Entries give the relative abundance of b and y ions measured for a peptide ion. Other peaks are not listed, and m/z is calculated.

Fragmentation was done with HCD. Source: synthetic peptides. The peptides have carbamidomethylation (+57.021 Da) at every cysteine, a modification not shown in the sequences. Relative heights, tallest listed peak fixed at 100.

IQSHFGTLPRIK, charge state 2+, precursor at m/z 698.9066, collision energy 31
147.113 35 <y1> / 242.150 33 <b2> / 260.197 3 <y2> / 329.182 12 <b3> / 416.298 3 <y3>
466.241 23 <b4> / 513.351 44 <y4> / 534.819 53 <y9++> / 569.312 27 <b10++> / 578.335 73 <y10++>
613.309 24 <b5> / 625.854 10 <b11++> / 626.435 14 <y5> / 642.365 28 <y11++> / 670.331 6 <b6>
727.482 13 <y6> / 771.378 5 <b7> / 784.504 100 <y7> / 884.462 8 <b8> / 931.572 88 <y8>
1068.631 18 <y9> / 1155.663 53 <y10> / 1283.722 1 <y11>

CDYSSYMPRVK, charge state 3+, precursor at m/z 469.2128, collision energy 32
147.113 6 <y1> / 246.181 1 <y2> / 250.171 9 <y4++> / 276.065 17 <b2> / 315.691 4 <y5++>
397.223 2 <y6++> / 402.282 2 <y3> / 439.128 11 <b3> / 440.739 8 <y7++> / 484.255 10 <y8++>
499.335 100 <y4> / 526.160 2 <b4> / 565.787 4 <y9++> / 613.192 3 <b5> / 623.300 2 <y10++>
630.376 25 <y5> / 776.256 1 <b6> / 793.439 10 <y6> / 880.471 9 <y7> / 967.503 8 <y8>

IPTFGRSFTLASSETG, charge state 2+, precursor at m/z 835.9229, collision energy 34
177.087 100 <y2> / 211.144 39 <b2> / 306.130 5 <y3> / 312.192 19 <b3> / 459.260 6 <b4>
504.269 63 <b9++> / 560.811 21 <b10++> / 596.330 19 <b11++> / 639.846 6 <b12++> / 672.383 9 <b6>
779.381 5 <y15++> / 906.483 14 <b8> / 1007.531 61 <b9> / 1120.615 41 <b10> / 1155.564 10 <y11>
1191.652 61 <b11> / 1212.585 21 <y12> / 1278.684 28 <b12> / 1359.654 20 <y13> / 1365.716 15 <b13>
1460.702 40 <y14> / 1494.759 20 <b14> / 1557.754 16 <y15>

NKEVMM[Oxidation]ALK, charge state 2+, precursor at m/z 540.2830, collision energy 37
147.113 100 <y1> / 243.145 22 <b2> / 260.197 76 <y2> / 331.234 16 <y3> / 372.188 17 <b3>
375.170 4 <b6++> / 471.256 7 <b4> / 478.269 10 <y4> / 483.262 10 <y8++> / 602.297 6 <b5>
609.310 24 <y5> / 708.378 29 <y6> / 749.332 8 <b6> / 820.369 20 <b7> / 837.421 38 <y7>
933.453 8 <b8>